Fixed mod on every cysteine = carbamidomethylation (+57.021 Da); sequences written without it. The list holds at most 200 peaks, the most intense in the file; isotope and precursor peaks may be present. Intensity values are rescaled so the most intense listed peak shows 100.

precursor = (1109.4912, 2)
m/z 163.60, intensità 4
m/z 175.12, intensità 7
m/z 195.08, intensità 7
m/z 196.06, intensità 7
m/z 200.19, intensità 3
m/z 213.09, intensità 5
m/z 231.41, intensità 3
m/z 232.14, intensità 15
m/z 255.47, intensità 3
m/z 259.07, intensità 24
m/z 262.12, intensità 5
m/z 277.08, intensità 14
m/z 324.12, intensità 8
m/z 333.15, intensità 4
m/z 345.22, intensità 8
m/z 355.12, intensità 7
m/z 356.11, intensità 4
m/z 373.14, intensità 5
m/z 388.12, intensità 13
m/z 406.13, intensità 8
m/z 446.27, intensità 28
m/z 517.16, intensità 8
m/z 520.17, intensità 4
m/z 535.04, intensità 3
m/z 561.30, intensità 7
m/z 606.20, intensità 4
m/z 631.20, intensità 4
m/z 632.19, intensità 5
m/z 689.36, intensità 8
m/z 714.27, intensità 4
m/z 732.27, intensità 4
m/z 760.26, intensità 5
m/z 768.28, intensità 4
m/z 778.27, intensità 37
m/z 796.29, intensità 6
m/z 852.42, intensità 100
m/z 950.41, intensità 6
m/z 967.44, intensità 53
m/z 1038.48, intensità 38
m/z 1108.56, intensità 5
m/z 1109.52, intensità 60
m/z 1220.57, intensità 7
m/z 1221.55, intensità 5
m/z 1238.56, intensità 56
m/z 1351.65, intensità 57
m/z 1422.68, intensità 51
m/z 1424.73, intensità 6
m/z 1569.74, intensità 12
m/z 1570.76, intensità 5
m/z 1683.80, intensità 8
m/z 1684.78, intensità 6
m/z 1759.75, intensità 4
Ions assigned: 175.12 y1 | 232.14 y2 | 345.22 y3 | 446.27 y4 | 561.30 y5 | 689.36 y6 | 852.42 y7 | 967.44 y8 | 1038.48 y9 | 1238.56 y11 | 1351.65 y12 | 1422.68 y13 | 1569.74 y14 | 1683.80 y15 | 277.08 b2 | 406.13 b3 | 796.29 b6 | 950.41 y8-NH3 | 1220.57 y11-H2O | 213.09 b2-CH4SO | 259.07 b2-H2O | 388.12 b3-H2O | 517.16 b4-H2O | 631.20 b5-H2O | 632.19 b5-NH3 | 778.27 b6-H2O | 768.28 a6 | 262.12 int. NF | 333.15 int. NFA | 355.12 int. EEN-H2O | 373.14 int. EEN | 520.17 int. M[Oxidation]EEN
Best hit: EM[Oxidation]EENFALEAAN[Deamidated]YQDTIGR (very likely, 90%)
Mods: oxidation on M2 and deamidation on N12
Formula: C93H140N24O37S
Theoretical neutral mass: 2216.9532 Da
Intensity explained: 80%
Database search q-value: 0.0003
Source protein: Vimentin (Vim, P31000)
Residues: 346-364
Observed mass: 2216.968 Da
Order taken from the database: E1-M2, E9-A10

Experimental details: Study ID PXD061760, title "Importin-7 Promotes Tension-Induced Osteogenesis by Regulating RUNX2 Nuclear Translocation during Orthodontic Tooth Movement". Species: Rattus norvegicus. The sample: material: bone marrow mesenchymal stem cells (lysate); pull-down: anti-IPO7 antibody; extract: immunoprecipitate. Enzyme used for proteolysis: trypsin. Spectra were acquired on Q Exactive. Fragment m/z values are singly charged equivalents where a charge could be assigned, and as recorded otherwise.